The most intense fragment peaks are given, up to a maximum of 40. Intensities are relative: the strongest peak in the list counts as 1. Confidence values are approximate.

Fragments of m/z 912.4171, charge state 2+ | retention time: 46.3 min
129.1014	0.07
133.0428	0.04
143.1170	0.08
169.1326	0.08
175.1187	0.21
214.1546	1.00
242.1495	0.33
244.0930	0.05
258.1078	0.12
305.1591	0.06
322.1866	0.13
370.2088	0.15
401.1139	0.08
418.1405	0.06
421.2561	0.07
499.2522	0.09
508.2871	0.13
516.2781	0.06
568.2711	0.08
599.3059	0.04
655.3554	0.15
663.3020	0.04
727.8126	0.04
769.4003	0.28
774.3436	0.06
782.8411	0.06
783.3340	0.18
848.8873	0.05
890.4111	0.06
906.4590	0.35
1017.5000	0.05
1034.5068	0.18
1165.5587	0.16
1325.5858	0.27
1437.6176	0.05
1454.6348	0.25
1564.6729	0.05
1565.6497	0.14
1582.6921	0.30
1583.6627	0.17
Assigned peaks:
- a2, 214.15
- y7, 906.46
- b2, 242.15
- y12, 1582.69
- y6, 769.40
- y10, 1325.59
- y11, 1454.63
- y1, 175.12
- y12-NH3++, 783.33
- y8, 1034.51
- y9, 1165.56
- y5, 655.36
- b3, 370.21
- y12-NH3, 1565.65
- y2, 322.19
- y4, 508.29
- internal QE, 258.11
- b4, 499.25
- y3, 421.26
- y2-NH3, 305.16
- y12-H2O++, 782.84
- internal QEC(+57.02), 418.14
- y12-H2O, 1564.67
- y11-NH3, 1437.62
- y8-NH3, 1017.50
- y10++, 663.30
- y11++, 727.81
- Imm-C(cam), 133.04
Top hit: (+57.02)-ALQEC(+57.02)MQHNFSVFR
How sure: leaning, 70%
Neutral mass: 1822.820 Da

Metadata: Species sampled: Escherichia coli. Peptides were generated by digestion with trypsin. Recorded with HCD fragmentation (instrument: Q Exactive).